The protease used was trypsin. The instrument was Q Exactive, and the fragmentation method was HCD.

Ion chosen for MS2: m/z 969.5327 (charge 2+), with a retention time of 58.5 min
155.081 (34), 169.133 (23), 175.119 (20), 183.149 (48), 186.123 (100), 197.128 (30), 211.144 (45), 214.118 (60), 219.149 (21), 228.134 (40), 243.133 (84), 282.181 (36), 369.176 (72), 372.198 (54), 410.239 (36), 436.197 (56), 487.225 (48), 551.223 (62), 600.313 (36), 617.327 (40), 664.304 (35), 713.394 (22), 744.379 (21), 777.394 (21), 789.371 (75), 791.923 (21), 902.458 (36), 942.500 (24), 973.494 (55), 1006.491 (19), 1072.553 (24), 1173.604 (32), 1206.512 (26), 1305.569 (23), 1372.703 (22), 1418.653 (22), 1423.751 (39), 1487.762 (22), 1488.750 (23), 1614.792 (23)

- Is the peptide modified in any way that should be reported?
  Nope.

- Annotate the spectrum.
  243.133 b(2), 282.181 int. PLA, 410.239 int. PLAQ, 617.327 y(6), 789.371 y(8), 791.923 y(16)²⁺, 902.458 y(9), 973.494 y(10), 1072.553 y(11), 1173.604 y(12), 1372.703 y(14)

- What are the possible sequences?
  LEIPLAQTVAIGDGANDLK [0.99]

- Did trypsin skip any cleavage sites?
  It has none.

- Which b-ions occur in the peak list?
  b2.

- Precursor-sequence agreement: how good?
  The calculated m/z is 969.5308, so the error is +2.0 ppm.

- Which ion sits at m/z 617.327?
  The ion y(6) gives the peak at m/z 617.327; it corresponds to the last 6 residues (GANDLK), charge 1+.